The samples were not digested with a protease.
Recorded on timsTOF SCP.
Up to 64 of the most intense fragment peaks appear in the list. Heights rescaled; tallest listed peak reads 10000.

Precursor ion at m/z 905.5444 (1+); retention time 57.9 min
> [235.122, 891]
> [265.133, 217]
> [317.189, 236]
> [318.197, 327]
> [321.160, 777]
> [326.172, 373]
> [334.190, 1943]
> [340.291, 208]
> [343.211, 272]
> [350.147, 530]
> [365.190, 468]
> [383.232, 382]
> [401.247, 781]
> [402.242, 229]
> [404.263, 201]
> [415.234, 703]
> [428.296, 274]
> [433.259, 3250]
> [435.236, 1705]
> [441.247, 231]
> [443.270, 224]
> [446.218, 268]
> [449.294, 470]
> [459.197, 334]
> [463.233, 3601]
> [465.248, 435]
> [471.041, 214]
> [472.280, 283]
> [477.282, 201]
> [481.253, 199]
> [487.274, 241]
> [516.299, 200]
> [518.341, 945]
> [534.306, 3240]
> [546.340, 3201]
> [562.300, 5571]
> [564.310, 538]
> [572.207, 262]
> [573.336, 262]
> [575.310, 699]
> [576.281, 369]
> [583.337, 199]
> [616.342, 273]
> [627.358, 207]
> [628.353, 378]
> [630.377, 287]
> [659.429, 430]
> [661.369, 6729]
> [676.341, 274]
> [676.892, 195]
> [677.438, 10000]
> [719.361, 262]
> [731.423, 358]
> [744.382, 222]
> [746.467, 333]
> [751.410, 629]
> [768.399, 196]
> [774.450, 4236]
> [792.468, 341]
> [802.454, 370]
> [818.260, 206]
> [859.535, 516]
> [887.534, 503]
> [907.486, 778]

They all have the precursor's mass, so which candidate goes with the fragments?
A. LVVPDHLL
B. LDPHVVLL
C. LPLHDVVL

Chosen: B (LDPHVVLL). Matches among the b and y ions: 3 for A, 7 for B and 2 for C.

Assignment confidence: very strong
Fragment annotation: [(677.44, "y6"), (792.47, "y7"), (326.17, "b3"), (463.23, "b4"), (562.30, "b5"), (661.37, "b6"), (774.45, "b7"), (435.24, "a4"), (534.31, "a5"), (746.47, "a7"), (887.53, "precursor-18"), (235.12, "PH internal"), (334.19, "PHV internal"), (350.15, "DPH internal"), (433.26, "PHVV internal"), (449.29, "HVVL internal"), (546.34, "PHVVL internal")]